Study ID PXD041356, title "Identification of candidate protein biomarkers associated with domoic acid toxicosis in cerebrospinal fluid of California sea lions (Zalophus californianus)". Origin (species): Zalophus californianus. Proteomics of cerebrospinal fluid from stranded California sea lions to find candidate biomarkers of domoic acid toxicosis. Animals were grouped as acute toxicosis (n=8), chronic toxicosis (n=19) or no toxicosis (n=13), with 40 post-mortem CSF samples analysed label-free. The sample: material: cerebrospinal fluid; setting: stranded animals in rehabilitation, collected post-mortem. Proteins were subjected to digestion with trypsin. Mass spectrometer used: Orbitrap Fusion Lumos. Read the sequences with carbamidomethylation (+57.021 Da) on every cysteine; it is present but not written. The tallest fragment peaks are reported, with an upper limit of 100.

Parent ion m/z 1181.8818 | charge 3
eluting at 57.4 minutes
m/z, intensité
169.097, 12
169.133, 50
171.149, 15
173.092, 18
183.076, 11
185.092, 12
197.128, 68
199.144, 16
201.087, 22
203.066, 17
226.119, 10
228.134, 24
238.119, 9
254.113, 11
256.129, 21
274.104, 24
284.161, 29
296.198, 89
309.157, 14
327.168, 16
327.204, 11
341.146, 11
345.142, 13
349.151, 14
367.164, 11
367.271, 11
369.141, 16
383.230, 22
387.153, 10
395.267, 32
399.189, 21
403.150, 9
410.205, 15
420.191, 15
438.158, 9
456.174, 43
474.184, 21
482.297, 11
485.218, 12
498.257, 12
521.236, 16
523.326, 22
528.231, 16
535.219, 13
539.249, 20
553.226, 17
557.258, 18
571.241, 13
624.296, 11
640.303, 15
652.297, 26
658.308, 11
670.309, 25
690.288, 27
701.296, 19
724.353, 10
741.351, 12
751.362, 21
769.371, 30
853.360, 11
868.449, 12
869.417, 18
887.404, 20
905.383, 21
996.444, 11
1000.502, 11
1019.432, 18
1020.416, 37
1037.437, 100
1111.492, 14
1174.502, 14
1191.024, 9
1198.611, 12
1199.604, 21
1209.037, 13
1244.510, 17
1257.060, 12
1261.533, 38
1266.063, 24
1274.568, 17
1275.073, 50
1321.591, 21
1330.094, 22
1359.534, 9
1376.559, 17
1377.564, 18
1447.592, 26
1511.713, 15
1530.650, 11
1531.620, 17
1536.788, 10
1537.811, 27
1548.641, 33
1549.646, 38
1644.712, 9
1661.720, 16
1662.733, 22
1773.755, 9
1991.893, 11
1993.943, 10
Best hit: EAADSPVVVQPASATETTQLTADSHPSYHTDGFN
Certainty: very strong, 99%
Mods: none
Chemical formula: C151H227N41O58
Calculated monoisotopic mass: 3542.6074 Da
Precursor mass error: +4.6 ppm
Matched intensity: 76%
Protein match: DnaJ homolog subfamily C member 5 (DNAJC5, A0A6J2F7T8)
Taxon: Zalophus californianus
Ions assigned: y9 (1037.437); internal PVV (296.198); internal PV (197.128); internal PV-CO (169.133); y24^2+ iso1 (1275.073); b5-H2O (456.174); y11 (1261.533); y14 iso1 (1549.646); y9-NH3 (1020.416); y14 (1548.641); internal PVVV (395.267); b8 (769.371); internal SPV (284.161); y6 (690.288); y13 (1447.592); b7-H2O (652.297); b7 (670.309); internal ADS (274.104); internal VQ (228.134); y24-NH3^2+ (1266.063); internal PVVVQ (523.326); internal SPVV (383.230); y15 iso1 (1662.733); y25-NH3^2+ (1330.094); b2 (201.087); b5 (474.184); internal DSPV (399.189); b8-H2O (751.362); internal PAS (256.129); internal PSYHTD (701.296); y9-H2O (1019.432); a2 (173.092); y12 iso1 (1377.564); internal PASATE (557.258); y24^2+ (1274.568); y11-NH3 (1244.510); y14-NH3 (1531.620); internal DS (203.066); y5 (553.226); y12 (1376.559); b4-H2O (369.141); y15 (1661.720); internal PASA (327.168); internal VV (199.144); internal VV-CO (171.149); y20^2+ (1111.492); y10 (1174.502); y5-H2O (535.219); internal AADS (345.142); b6 (571.241); internal PA (169.097); internal HPSY (485.218); internal SP (185.092); b9 (868.449); y14-H2O (1530.650); b3-H2O (254.113); b2-H2O (183.076); y7 (853.360); y18^2+ (996.444); internal VVQ (327.204); y18 (1991.893); b4 (387.153); internal QP (226.119); y15-NH3 (1644.712); internal PAS-H2O (238.119); y12-NH3 (1359.534)